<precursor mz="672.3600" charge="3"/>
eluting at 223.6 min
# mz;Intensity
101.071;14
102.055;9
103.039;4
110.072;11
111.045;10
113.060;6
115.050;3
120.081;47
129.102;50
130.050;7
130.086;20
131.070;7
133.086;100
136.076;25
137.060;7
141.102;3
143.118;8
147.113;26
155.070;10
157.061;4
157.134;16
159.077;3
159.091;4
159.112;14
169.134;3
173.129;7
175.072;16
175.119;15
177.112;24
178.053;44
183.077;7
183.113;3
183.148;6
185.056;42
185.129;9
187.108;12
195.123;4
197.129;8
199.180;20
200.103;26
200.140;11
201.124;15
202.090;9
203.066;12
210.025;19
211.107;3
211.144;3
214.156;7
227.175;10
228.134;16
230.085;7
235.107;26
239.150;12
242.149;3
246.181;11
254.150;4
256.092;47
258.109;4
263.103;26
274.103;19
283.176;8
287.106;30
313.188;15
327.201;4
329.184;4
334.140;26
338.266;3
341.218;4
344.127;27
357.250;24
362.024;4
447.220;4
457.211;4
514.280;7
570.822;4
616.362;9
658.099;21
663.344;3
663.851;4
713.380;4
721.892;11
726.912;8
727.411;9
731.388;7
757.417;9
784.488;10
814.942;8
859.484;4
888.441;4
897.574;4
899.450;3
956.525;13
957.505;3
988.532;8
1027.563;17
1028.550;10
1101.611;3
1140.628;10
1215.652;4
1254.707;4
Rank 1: DSALSVVQNLEKDLQEVK
Estimated probability: 0.99
Competing matches: n/a
Mods: none
Precursor error: -0.0 ppm
Bond coverage: 12 of 17
Protein match: Talin-1 (TLN1, Q9Y490)
Location: 1051-1068
Protein's organism: Homo sapiens
Observed mass: 2014.058 Da
Order not shown by the fragments: D1-S2, S5-V6, V7-Q8, L14-E16
Fragment annotation: Q immonium (101.07), E immonium (102.06), y1-H2O+ (129.10), y1-NH3+ (130.09), y1+ (147.11), a2+ (175.07), b2-H2O+ (185.06), b2+ (203.07), y2+ (246.18), b3-H2O+ (256.09), b3+ (274.10), internal VVQ (327.20), y5+ (616.36), y11-H2O++ (663.34), y11-NH3++ (663.85), y6-H2O+ (713.38), y12++ (721.89), y6+ (731.39), y14++ (814.94), y7+ (859.48), y8+ (988.53), y9+ (1101.61), y10+ (1215.65)

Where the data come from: Source organism: Homo sapiens. Sample details: material: peripheral blood mononuclear cells; treatment: inflammatory stimulation plus dexamethasone; extract: cytoplasmic proteins. Precursor fragmentation: HCD.